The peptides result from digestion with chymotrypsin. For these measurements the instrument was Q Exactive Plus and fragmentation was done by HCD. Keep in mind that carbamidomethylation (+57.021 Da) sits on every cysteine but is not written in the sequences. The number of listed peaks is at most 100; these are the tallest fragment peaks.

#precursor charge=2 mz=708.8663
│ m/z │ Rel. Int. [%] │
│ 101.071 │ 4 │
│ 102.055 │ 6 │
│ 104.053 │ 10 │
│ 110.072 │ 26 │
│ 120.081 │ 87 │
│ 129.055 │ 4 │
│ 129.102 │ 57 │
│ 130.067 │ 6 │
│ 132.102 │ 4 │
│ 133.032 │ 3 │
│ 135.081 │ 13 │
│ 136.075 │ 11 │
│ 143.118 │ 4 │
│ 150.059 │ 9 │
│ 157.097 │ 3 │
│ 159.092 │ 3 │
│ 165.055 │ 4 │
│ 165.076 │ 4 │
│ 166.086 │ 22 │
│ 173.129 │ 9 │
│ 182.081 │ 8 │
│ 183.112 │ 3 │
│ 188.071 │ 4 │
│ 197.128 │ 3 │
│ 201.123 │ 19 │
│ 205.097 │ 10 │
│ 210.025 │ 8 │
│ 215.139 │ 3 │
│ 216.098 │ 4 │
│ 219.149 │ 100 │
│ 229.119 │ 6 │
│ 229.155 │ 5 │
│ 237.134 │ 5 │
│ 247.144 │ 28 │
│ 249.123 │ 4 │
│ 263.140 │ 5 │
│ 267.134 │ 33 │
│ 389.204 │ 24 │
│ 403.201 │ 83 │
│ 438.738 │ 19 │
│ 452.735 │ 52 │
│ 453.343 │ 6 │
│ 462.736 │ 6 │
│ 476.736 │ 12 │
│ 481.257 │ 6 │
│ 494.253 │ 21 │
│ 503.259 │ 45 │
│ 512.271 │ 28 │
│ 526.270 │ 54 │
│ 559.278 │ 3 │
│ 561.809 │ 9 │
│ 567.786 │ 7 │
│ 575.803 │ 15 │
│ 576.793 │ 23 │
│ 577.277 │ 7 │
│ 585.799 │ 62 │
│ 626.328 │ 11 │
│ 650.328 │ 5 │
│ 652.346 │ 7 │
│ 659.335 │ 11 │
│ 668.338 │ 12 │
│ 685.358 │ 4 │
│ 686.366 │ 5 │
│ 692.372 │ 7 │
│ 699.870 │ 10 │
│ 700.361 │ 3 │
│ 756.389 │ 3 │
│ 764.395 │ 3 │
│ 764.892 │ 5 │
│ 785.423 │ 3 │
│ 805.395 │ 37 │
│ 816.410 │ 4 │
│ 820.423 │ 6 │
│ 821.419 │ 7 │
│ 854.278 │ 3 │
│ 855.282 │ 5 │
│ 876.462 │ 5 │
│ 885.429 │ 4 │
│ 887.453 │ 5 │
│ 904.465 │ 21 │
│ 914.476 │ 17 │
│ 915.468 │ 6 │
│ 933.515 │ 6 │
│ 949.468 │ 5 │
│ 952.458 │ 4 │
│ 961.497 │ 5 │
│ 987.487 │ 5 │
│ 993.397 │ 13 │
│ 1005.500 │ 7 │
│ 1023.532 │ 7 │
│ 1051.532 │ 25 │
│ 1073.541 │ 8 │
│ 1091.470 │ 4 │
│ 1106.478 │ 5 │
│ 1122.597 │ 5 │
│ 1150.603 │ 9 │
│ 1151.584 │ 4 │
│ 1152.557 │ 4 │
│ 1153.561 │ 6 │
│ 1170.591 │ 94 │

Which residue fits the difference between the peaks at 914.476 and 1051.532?
It works out to 137.056, which fits histidine (H) (residue mass 137.059).

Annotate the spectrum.
a2 = 219.149; y10 = 1170.591; F immonium = 120.081; y10++ = 585.799; b9++ = 526.270; y4 = 503.259; y2 = 267.134; b2 = 247.144; H immonium = 110.072; b9 = 1051.532; y10-H2O++ = 576.793; y1 = 166.086; int(VT) = 201.123; b8 = 914.476; b10++ = 575.803; int(PGERVE) = 668.338; y11++ = 659.335; b11++ = 626.328; precursor-H2O++ = 699.870; int(VT-CO) = 173.129; b10 = 1150.603; y9 = 1073.541; a9 = 1023.532; E immonium = 102.055; int(VE) = 229.119; y10-NH3 = 1153.561; b6 = 686.366; int(HV) = 237.134; y11-H2O++ = 650.328; y2-H2O = 249.123; int(VT-H2O) = 183.112; precursor-NH3++ = 700.361

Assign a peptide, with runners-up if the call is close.
VFPGERVEHVTF (confident)

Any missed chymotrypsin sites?
No missed sites.

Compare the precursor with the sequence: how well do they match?
Calc. m/z 708.8672, error -1.2 ppm.